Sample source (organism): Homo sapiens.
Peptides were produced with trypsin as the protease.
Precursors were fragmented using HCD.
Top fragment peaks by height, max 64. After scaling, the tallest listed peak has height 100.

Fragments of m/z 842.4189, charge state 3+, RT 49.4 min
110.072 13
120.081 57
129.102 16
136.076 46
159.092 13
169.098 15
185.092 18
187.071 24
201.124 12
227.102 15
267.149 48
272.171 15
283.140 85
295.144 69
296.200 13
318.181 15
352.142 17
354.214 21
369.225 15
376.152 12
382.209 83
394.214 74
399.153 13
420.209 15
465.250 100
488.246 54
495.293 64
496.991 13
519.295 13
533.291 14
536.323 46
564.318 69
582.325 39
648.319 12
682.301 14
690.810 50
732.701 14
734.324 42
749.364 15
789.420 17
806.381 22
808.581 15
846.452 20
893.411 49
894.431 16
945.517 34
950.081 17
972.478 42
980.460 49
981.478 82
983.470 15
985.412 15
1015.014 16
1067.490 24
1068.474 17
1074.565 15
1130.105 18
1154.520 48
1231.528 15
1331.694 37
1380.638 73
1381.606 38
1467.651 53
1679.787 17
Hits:
  FFVAVPGQVISPQ(+0.98)SSSSGTDLTGDK | 0.99
Formula: C111H173N27O40
Calculated mass: 2524.2333 Da
Mass error: +0.6 ppm
Matched intensity: 69%
Backbone bonds with an ion: 17 of 24
Observed mass: 2524.235 Da
Annotation:
110.072 13 unassigned
120.081 57 F immonium
129.102 16 y1-H2O
136.076 46 unassigned
159.092 13 unassigned
169.098 15 unassigned
185.092 18 int SP
187.071 24 unassigned
201.124 12 int IS
227.102 15 int PQ(+0.98)
267.149 48 y5^2
272.171 15 unassigned
283.140 85 int PGQ
295.144 69 b2
296.200 13 unassigned
318.181 15 int FVA
352.142 17 unassigned
354.214 21 unassigned
369.225 15 unassigned
376.152 12 unassigned
382.209 83 int VPGQ
394.214 74 b3
399.153 13 unassigned
420.209 15 y4
465.250 100 b4
488.246 54 unassigned
495.293 64 int PGQVI
496.991 13 unassigned
519.295 13 unassigned
533.291 14 y5
536.323 46 a5
564.318 69 b5
582.325 39 int PGQVIS
648.319 12 y6
682.301 14 y14-NH3^2
690.810 50 y14^2
732.701 14 unassigned
734.324 42 y15^2
749.364 15 y7
789.420 17 unassigned
806.381 22 y8
808.581 15 unassigned
846.452 20 b8
893.411 49 y9
894.431 16 unassigned
945.517 34 b9
950.081 17 unassigned
972.478 42 y20-H2O^2
980.460 49 y10
981.478 82 y20^2
983.470 15 unassigned
985.412 15 unassigned
1015.014 16 unassigned
1067.490 24 y11
1068.474 17 unassigned
1074.565 15 unassigned
1130.105 18 unassigned
1154.520 48 y12
1231.528 15 unassigned
1331.694 37 unassigned
1380.638 73 unassigned
1381.606 38 unassigned
1467.651 53 y15
1679.787 17 y17